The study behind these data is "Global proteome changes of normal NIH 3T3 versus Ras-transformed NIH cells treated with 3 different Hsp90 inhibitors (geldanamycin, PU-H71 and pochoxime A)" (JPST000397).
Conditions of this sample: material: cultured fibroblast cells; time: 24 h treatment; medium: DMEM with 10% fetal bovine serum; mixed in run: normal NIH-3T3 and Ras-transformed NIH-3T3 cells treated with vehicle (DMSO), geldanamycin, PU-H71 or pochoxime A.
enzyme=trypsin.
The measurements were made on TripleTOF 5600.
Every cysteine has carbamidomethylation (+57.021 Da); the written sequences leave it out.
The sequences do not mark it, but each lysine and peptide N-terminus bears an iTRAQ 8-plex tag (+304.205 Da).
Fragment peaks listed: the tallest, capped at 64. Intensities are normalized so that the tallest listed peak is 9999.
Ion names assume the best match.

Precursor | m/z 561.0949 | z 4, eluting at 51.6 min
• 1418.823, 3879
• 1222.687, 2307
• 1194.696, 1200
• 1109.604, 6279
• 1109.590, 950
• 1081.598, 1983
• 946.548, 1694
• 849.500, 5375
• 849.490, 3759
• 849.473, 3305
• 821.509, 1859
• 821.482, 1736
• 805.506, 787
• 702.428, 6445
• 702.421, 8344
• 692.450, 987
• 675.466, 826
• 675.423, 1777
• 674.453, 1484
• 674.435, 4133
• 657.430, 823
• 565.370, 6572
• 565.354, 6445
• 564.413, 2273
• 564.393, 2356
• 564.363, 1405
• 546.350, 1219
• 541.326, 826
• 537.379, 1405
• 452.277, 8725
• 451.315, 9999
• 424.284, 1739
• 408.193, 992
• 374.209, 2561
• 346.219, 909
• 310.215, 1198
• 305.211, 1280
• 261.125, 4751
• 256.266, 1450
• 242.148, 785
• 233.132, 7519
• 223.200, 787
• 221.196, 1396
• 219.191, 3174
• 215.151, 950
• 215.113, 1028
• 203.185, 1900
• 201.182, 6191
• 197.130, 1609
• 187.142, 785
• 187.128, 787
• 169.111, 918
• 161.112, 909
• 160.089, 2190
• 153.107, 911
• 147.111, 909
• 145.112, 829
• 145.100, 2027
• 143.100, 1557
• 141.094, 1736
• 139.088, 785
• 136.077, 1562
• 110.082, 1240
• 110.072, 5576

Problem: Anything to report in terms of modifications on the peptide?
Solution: None.

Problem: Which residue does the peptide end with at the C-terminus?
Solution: The residue is lysine (K).

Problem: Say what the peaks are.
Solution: 110.072 is imm(H), 136.077 is imm(Y), 242.148 is int LQ, 305.211 is tag ion, 408.193 is int FPY, 424.284 is a1, 451.315 is y1, 452.277 is b1, 564.393 is y2, 565.370 is b2, 674.435 is a3, 675.423 is y3-17, 692.450 is y3, 702.421 is b3, 849.490 is b4, 946.548 is b5, 1109.604 is b6, 1194.696 is a7, 1222.687 is b7, 1418.823 is b9-18

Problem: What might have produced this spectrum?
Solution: FLHFPYLLTLQLK, almost certain

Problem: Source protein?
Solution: Ubiquitin carboxyl-terminal hydrolase 47 (Usp47, Q8BY87), residues 379 to 391.